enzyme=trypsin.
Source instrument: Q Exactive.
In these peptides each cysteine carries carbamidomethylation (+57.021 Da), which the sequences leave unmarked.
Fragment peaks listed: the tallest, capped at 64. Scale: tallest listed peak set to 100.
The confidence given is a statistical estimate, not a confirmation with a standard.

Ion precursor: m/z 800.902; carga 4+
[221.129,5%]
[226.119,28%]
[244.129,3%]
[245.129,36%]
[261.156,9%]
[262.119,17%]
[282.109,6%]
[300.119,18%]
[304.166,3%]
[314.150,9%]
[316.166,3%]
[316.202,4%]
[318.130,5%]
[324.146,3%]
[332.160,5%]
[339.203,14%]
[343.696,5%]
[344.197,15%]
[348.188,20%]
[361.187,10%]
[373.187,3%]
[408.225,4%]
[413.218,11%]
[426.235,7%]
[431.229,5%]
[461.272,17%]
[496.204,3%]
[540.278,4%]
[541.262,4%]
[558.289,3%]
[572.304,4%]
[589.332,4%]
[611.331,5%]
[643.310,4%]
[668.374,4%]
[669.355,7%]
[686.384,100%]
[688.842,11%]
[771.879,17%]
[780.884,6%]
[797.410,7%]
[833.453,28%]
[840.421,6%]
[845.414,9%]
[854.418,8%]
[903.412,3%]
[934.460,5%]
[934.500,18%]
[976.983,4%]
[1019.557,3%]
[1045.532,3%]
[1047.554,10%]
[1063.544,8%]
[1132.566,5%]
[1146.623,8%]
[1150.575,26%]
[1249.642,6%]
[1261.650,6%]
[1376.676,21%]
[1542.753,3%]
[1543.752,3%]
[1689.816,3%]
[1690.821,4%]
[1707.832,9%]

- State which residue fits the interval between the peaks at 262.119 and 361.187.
  Delta = 99.068; match: valine (V) (residue mass 99.068).

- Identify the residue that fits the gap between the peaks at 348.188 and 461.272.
  Taking the difference yields 113.084, in agreement with leucine or isoleucine (L/I), residue mass 113.084.

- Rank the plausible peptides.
  FNVLHWHIVDDPSFPFVSETFPQLSNK
Confidence: firm, 99%
Alternative assignments: none close

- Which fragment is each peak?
  * 261.156 = y2
* 348.188 = y3
* 461.272 = y4
* 589.332 = y5
* 686.384 = y6
* 343.696 = y6++
* 833.453 = y7
* 934.500 = y8
* 1063.544 = y9
* 1150.575 = y10
* 1249.642 = y11
* 262.119 = b2
* 361.187 = b3
* 611.331 = b5
* 797.410 = b6
* 1047.554 = b8
* 1146.623 = b9
* 1261.650 = b10
* 1376.676 = b11
* 688.842 = b11++
* 780.884 = b13++
* 1707.832 = b14
* 854.418 = b14++
* 244.129 = y2-NH3
* 572.304 = y5-NH3
* 668.374 = y6-H2O
* 669.355 = y6-NH3
* 408.225 = y7-H2O++
* 1045.532 = y9-H2O
* 1132.566 = y10-H2O
* 1542.753 = b13-H2O
* 771.879 = b13-H2O++
* 1689.816 = b14-H2O
* 845.414 = b14-H2O++
* 1019.557 = a8
* 226.119 = int(PQ)
* 245.129 = int(FP)
* 282.109 = int(DPS-H2O)
* 300.119 = int(DPS)
* 314.150 = int(PSF-H2O)
* 318.130 = int(SET)
* 324.146 = int(HW)
* 332.160 = int(PSF)
* 339.203 = int(PQL)
* 344.197 = int(PFV)
* 373.187 = int(FPQ)
* 426.235 = int(PQLS)
* 431.229 = int(PFVS)
* 540.278 = int(PQLSN)
* 1543.752 = b13-H2O isotope
* 1690.821 = b14-H2O isotope

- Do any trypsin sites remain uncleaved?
  No site was missed.

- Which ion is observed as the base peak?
  It is y6 at m/z 686.384: the last 6 residues (PQLSNK), charge 1+.